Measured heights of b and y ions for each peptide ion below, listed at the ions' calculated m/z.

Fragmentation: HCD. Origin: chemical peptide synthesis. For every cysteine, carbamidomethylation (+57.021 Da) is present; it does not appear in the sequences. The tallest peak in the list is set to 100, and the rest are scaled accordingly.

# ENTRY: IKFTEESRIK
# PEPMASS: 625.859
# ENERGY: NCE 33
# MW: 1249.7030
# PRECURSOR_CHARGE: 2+
Peak m/z | INTENSITY | Annotation
147.11 | 8 | y1
242.19 | 14 | b2
389.25 | 11 | b3
416.30 | 1 | y3
431.74 | 2 | y7(2+)
496.26 | 3 | b8(2+)
503.33 | 10 | y4
505.27 | 8 | y8(2+)
569.32 | 23 | y9(2+)
632.37 | 10 | y5
761.42 | 14 | y6
835.42 | 3 | b7
862.46 | 43 | y7
991.52 | 9 | b8
1009.53 | 100 | y8
1137.63 | 4 | y9

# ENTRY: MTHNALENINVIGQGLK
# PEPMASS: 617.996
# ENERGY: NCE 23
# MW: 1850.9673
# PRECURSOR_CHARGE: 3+
Peak m/z | INTENSITY | Annotation
147.11 | 7 | y1
308.19 | 2 | y6(2+)
317.22 | 4 | y3
399.18 | 5 | b7(2+)
414.75 | 6 | y8(2+)
445.28 | 2 | y4
456.21 | 34 | b8(2+)
471.29 | 6 | y9(2+)
502.30 | 67 | y5
512.75 | 32 | b9(2+)
555.23 | 4 | b5
569.77 | 33 | b10(2+)
615.38 | 100 | y6
619.30 | 44 | b11(2+)
668.32 | 12 | b6
675.85 | 2 | b12(2+)
714.45 | 38 | y7
796.90 | 2 | b15(2+)
797.36 | 17 | b7
828.49 | 100 | y8
853.44 | 2 | b16(2+)
911.40 | 59 | b8
941.58 | 6 | y9
1024.49 | 17 | b9
1138.53 | 10 | b10
1237.60 | 2 | b11

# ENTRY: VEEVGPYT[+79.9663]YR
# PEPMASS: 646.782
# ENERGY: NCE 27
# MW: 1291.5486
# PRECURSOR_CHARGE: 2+
Peak m/z | INTENSITY | Annotation
175.12 | 5 | y1
229.12 | 63 | b2
338.18 | 15 | y2
358.16 | 74 | b3
390.16 | 7 | y5(2+)
418.67 | 14 | y6(2+)
457.23 | 12 | b4
468.20 | 6 | y7(2+)
514.25 | 6 | b5
519.20 | 5 | y3
532.73 | 4 | y8(2+)
597.25 | 2 | y9(2+)
774.37 | 1 | b7
779.31 | 32 | y5
836.33 | 100 | y6
935.40 | 31 | y7
1064.44 | 21 | y8
1193.49 | 3 | y9

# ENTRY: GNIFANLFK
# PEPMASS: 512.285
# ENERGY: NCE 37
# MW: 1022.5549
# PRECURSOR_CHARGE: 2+
Peak m/z | INTENSITY | Annotation
147.11 | 21 | y1
172.07 | 100 | b2
261.16 | 9 | y4(2+)
285.16 | 10 | b3
294.18 | 53 | y2
407.27 | 18 | y3
521.31 | 17 | y4
592.35 | 57 | y5
739.41 | 58 | y6
852.50 | 8 | y7

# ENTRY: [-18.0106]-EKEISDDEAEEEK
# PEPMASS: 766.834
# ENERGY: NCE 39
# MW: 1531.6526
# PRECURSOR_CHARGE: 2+
Peak m/z | INTENSITY | Annotation
147.11 | 20 | y1
240.13 | 88 | b2
276.16 | 23 | y2
369.18 | 100 | b3
405.20 | 19 | y3
482.26 | 12 | b4
534.24 | 19 | y4
605.28 | 21 | y5
684.32 | 2 | b6
734.32 | 12 | y6
799.35 | 2 | b7
849.35 | 12 | y7
928.39 | 1 | b8
964.37 | 9 | y8
999.43 | 2 | b9
1051.41 | 35 | y9
1164.49 | 8 | y10
1293.53 | 2 | y11